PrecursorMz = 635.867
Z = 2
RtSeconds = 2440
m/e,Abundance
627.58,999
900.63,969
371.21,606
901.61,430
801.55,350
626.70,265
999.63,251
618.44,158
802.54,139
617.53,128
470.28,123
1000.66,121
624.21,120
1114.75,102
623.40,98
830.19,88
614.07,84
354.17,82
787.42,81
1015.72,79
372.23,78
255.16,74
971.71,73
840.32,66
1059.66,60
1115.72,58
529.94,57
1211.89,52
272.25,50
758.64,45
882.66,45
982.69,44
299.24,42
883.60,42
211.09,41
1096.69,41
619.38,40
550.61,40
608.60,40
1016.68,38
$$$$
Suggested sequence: RVDVPGYLVPR
Posterior probability: 99%
Next best: none
Modified residues: none
Intensity explained: 64%
Bonds covered: 7 of 10
Measured neutral mass: 1269.719 Da
Residues the ladder does not order: P5-G6, L8-V9, P10-R11
Labelled peaks:
y2 272.25
y7 801.55
y8 900.63
y9 1015.72
y10 1114.75
b4 470.28
b6 624.21
b7 787.42
b9 999.63
y2-NH3 255.16
b3-NH3 354.17
b9-NH3 982.69
a9 971.71
y3 or b3 371.21
prec-H2O++ 626.70
y7 13C 802.54
y8 13C 901.61
b9 13C 1000.66
y9 13C 1016.68
y10 13C 1115.72

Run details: Recorded for this sample: run type: fraction series; organism: Methanosaeta and Candidatus Velamenicoccus archaeovorus (enrichment culture); material: cells; medium: methanogenic medium with limonene as carbon source; fraction: gel slice 10. For digestion, trypsin was used. Instrument: LTQ Orbitrap Velos; fragmentation: CID. Fragment masses are of low resolution, good to about 0.5 m/z.